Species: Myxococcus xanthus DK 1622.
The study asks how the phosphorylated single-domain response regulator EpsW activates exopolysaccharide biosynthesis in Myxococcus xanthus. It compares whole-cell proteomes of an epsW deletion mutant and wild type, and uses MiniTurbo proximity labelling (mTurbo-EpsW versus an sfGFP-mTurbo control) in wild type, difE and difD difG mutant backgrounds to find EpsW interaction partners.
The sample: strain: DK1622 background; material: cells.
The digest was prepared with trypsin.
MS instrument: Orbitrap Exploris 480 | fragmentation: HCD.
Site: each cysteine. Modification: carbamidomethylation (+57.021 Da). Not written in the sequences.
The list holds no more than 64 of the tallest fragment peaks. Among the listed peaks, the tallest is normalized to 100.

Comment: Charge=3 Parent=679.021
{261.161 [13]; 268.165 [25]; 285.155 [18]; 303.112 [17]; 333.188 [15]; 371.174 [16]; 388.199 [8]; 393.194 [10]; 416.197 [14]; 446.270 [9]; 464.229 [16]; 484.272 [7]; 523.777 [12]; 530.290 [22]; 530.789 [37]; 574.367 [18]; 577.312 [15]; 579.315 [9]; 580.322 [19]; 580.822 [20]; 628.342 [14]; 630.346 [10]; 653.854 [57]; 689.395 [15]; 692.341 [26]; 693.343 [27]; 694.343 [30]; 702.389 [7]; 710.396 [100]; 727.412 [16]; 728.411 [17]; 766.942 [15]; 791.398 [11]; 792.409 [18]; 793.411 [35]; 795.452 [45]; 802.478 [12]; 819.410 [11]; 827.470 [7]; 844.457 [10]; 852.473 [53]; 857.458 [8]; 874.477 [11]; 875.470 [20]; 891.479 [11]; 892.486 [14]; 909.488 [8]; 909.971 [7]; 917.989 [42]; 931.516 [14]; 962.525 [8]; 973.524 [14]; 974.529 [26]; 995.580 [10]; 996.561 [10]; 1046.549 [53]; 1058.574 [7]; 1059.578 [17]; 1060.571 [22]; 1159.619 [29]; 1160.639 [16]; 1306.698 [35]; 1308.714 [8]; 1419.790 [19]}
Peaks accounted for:
* 261.161 = int. IF
* 285.155 = int. NGI
* 303.112 = int. MNG
* 333.188 = y3+
* 416.197 = int. MNGI
* 446.270 = y4+
* 523.777 = y9++
* 574.367 = y5+
* 580.322 = y10++
* 580.822 = y10++ M+1
* 653.854 = y11++
* 689.395 = y6+
* 710.396 = y12++
* 766.942 = y13++
* 795.452 = y14++
* 802.478 = y7+
* 852.473 = y15++
* 917.989 = y16++
* 931.516 = y8+
* 1046.549 = y9+
* 1306.698 = y11+
* 1419.790 = y12+
Putative IDs:
1. AEMNGIIFIDEIDKIASR (confidence 0.99)
Modifications: none
Molecular formula: C89H147N23O29S
Calculated mass: 2034.0456 Da
Explained intensity: 49%
Backbone bonds with an ion: 14 of 17
Source protein: ATP-dependent protease ATPase subunit HslU (hslU, Q1D801)
Protein positions: 260-277
Taxon: Myxococcus xanthus
Precursor neutral mass: 2034.041 Da
Residues whose order the peaks leave open: A1-E2, A16-R18
Looks chimeric with: VLLQDFTGVPAVVDLAAM[Oxidation]R (3+), giving y3+ 393.194, y4+ 464.229, y5+ 577.312, y6+ 692.341